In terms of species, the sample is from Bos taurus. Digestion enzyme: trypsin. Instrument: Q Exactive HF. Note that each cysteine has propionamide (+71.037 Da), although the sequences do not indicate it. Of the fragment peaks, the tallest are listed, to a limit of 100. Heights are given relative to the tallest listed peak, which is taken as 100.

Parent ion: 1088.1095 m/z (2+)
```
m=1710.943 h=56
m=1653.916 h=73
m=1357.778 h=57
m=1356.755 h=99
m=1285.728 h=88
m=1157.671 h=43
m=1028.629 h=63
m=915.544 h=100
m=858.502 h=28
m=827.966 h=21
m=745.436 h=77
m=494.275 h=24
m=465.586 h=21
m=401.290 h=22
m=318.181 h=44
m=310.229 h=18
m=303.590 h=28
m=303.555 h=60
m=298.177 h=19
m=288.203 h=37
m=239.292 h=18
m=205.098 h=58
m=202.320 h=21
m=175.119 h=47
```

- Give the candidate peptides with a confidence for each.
  GFLFGPSLAQELGLGCILIR [90%]

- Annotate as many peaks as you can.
  y1 at 175.119, b2 at 205.098, y2 at 288.203, internal PSL at 298.177, b3 at 318.181, y3 at 401.290, y6 at 745.436, y8 at 915.544, y9 at 1028.629, y10 at 1157.671, y11 at 1285.728, y12 at 1356.755, y16 at 1710.943

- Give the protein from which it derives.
  Adenine phosphoribosyltransferase (APRT, Q56JW4), residues 68 to 87.

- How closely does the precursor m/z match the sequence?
  Calc. m/z 1088.1034, error +5.6 ppm.

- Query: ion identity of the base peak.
  The annotation at m/z 915.544 is y8, which stands for the last 8 residues (GLGCILIR), charge 1+.